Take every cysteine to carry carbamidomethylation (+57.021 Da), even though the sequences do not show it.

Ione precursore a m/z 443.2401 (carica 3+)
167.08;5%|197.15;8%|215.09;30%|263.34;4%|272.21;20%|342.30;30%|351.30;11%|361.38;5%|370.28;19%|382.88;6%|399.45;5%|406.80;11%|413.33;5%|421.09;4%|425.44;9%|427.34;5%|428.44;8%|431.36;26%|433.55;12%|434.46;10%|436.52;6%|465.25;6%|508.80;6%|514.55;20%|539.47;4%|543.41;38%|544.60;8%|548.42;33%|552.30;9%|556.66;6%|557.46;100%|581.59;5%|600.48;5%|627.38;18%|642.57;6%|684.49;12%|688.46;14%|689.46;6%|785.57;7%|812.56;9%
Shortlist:
#1 DVKISWGTFFK 80%
Measured neutral mass: 1326.698 Da
What each peak is:
167.08;5% none|197.15;8% b2-H2O|215.09;30% b2|263.34;4% none|272.21;20% b5^2|342.30;30% none|351.30;11% none|361.38;5% none|370.28;19% none|382.88;6% none|399.45;5% none|406.80;11% none|413.33;5% none|421.09;4% none|425.44;9% none|427.34;5% none|428.44;8% none|431.36;26% none|433.55;12% none|434.46;10% none|436.52;6% none|465.25;6% none|508.80;6% b9-H2O^2|514.55;20% none|539.47;4% none|543.41;38% b5|544.60;8% b5 iso1|548.42;33% y9-H2O^2|552.30;9% none|556.66;6% none|557.46;100% y9^2|581.59;5% none|600.48;5% none|627.38;18% none|642.57;6% none|684.49;12% none|688.46;14% none|689.46;6% none|785.57;7% y6|812.56;9% none

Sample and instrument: In terms of species, the sample is from Staphylococcus aureus subsp. aureus str. Newman. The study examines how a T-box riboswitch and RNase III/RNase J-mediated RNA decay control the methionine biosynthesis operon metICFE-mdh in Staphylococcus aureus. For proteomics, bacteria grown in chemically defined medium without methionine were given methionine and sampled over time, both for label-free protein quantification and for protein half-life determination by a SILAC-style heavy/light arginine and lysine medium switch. The proteins had been digested by trypsin. Precursors were fragmented using CID. Fragment m/z values are accurate only to about 0.5.